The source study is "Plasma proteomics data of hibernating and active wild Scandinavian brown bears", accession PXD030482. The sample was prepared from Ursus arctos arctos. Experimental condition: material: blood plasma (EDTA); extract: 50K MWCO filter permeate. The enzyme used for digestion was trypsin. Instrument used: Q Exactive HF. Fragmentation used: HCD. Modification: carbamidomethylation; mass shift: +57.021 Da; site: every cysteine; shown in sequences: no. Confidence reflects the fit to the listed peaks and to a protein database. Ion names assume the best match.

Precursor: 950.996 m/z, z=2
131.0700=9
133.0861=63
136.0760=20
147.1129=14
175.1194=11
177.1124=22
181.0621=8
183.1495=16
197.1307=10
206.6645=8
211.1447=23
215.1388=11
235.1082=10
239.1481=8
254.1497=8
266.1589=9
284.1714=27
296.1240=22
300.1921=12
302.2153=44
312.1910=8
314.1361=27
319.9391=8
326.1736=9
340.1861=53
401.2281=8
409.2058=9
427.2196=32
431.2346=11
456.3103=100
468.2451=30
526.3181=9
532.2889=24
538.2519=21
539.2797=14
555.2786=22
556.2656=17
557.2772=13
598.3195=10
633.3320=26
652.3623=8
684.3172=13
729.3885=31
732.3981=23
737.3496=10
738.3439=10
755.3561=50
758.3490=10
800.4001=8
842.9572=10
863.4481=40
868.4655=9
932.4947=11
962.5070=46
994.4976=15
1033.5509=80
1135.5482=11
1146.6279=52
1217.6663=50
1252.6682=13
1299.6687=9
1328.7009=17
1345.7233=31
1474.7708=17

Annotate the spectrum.
ion	m/z
y1 +K	147.1129
y2 +H	284.1714
y3 +F	431.2346
y4 +T	532.2889
y5 +T	633.3320
y6 +V	732.3981
y7 +M	863.4481
y8 +V	962.5070
y9 +A	1033.5509
y10 +L	1146.6279
y11 +A	1217.6663
y12 +Q	1345.7233
y13 +E	1474.7708
y15++ +PL	842.9572
b3 +(+42.01)-SSP	314.1361
b4 +L	427.2196
b5 +E	556.2656
b6 +Q	684.3172
b7 +A	755.3561
y2-H2O	266.1589
y12-NH3	1328.7009
y13-NH3++	729.3885
b3-H2O	296.1240
b4-H2O	409.2058
b5-H2O	538.2519
b7-H2O	737.3496
b7-NH3	738.3439
int PL-CO	183.1495
int PL	211.1447
int PLE	340.1861
int PLEQ	468.2451
int PLEQA	539.2797
int PLEQAL	652.3623

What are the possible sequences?
#1 (+42.01)-SSPLEQALAVMVTTFHK	firm, 99%

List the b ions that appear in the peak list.
b3, b4, b5, b6 and b7.

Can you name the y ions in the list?
y1, y2, y3, y4, y5, y6, y7, y8, y9, y10, y11, y12, y13 and y15.